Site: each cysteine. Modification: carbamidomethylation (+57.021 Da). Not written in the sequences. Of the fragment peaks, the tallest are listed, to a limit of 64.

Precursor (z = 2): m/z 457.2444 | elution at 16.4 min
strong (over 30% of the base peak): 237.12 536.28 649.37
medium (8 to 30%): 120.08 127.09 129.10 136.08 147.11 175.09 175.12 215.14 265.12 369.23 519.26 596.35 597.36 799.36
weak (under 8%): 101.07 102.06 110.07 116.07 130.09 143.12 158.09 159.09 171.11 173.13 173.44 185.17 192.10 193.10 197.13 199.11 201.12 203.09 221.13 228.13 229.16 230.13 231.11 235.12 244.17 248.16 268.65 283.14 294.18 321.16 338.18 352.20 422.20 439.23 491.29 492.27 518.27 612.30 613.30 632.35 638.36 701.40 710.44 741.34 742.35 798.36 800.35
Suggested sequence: TYLPTYR (99%)
Modifications: none | Formula: C43H64N10O12 | Error: +4.1 ppm | Cleavages seen: 5 of 6 | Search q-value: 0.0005 | Protein: Geranylgeranyl diphosphate reductase, chloroplastic (CHLP, Q9CA67) | Residues: 386-392 | Protein's organism: Arabidopsis thaliana | Order not fixed by the main ion series: T1-Y2
Marked peaks: imm(Y) = 136.08, y1-NH3 = 158.09, internal PT-CO = 171.11, y1 = 175.12, internal PT = 199.11, a2 = 237.12, b2 = 265.12, y4(2+) = 268.65, y2-NH3 = 321.16, y2 = 338.18, y3-NH3 = 422.20, y3 = 439.23, y4-H2O = 518.27, y4-NH3 = 519.26, y4 = 536.28, y5-NH3 = 632.35, y5 = 649.37

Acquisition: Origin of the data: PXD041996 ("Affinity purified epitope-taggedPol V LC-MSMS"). The sample was taken from Arabidopsis thaliana. Sample conditions: strain: T87 cell line; material: cultured cells; genotype: stably expressing 3xFLAG-10xHis-NRPE1 and GFP; extract: anti-FLAG affinity purified Pol V complex; medium: JPL3 medium. The peptides come from proteins digested with trypsin. Note that the data were acquired on Q Exactive with HCD fragmentation.